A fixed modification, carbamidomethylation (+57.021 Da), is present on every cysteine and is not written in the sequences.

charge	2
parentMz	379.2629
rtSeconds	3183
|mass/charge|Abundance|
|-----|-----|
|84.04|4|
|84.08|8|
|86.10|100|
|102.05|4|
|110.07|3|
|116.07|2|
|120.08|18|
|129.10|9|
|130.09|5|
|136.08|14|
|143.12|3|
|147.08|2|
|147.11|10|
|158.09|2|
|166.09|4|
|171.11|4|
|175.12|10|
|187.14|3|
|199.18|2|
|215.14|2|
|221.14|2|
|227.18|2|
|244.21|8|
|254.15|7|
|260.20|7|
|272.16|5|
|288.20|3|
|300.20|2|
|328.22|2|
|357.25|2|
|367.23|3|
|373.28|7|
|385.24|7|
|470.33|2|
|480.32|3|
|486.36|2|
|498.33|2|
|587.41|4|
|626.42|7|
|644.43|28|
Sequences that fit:
1. IGTILLK, firm
Mods: none | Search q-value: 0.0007 | From protein: Small nuclear ribonucleoprotein E (EHI_141910, C4LW37) | Position in protein: 70-76 | Protein's organism: Entamoeba histolytica | Precursor neutral mass: 756.511 Da | Order not shown by the fragments: none
Marked peaks:
mz,ion
86.10,imm(L/I)
644.43,y6
147.11,y1
129.10,y1-H2O
84.08,imm(K-NH3)
260.20,y2
385.24,b4
254.15,b3-H2O
373.28,y3
626.42,y6-H2O
272.16,b3
130.09,y1-NH3
587.41,y5
171.11,b2
187.14,int(TI-CO)
143.12,a2
480.32,b5-H2O
367.23,b4-H2O
486.36,y4
357.25,a4
215.14,int(TI)
199.18,int(IL-CO)
227.18,int(IL)
498.33,b5
328.22,int(TIL)
470.33,a5

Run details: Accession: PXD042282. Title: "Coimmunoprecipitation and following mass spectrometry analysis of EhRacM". Organism(s): Entamoeba histolytica HM-1:IMSS. Conditions of this sample: strain: HM-1:IMSS; material: trophozoites; genotype: empty vector (pEhEx-HA mock); treatment: DSP crosslinking; medium: BIS medium; extract: anti-HA co-immunoprecipitation eluate. Cleaved with trypsin. Instrument for these spectra: Orbitrap Fusion Lumos.